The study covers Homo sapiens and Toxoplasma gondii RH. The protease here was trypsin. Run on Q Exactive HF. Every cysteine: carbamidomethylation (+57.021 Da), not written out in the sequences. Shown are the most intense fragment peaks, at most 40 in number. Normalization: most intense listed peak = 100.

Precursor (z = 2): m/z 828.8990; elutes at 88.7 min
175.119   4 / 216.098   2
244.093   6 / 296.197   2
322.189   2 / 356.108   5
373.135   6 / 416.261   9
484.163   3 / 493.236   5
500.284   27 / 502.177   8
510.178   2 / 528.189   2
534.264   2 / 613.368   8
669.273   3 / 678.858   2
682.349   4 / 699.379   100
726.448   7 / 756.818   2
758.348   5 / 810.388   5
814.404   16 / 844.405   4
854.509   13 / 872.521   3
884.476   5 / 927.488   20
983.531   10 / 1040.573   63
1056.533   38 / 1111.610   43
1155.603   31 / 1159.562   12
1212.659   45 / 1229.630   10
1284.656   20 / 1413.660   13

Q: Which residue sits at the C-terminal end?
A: R = arginine.

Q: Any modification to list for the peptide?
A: Negative.

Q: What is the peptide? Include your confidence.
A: NEEEVELDPADLQR (confidence 0.90)

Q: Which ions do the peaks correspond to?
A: 175.119 [y1], 216.098 [a2], 244.093 [b2], 356.108 [b3-NH3], 373.135 [b3], 416.261 [y3], 484.163 [b4-H2O], 502.177 [b4], 682.349 [y6-NH3], 699.379 [y6], 814.404 [y7], 927.488 [y8], 1056.533 [y9], 1155.603 [y10], 1284.656 [y11]

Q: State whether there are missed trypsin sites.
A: It has none.

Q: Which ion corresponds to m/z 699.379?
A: It is y6 at m/z 699.379: the last 6 residues (PADLQR), charge 1+.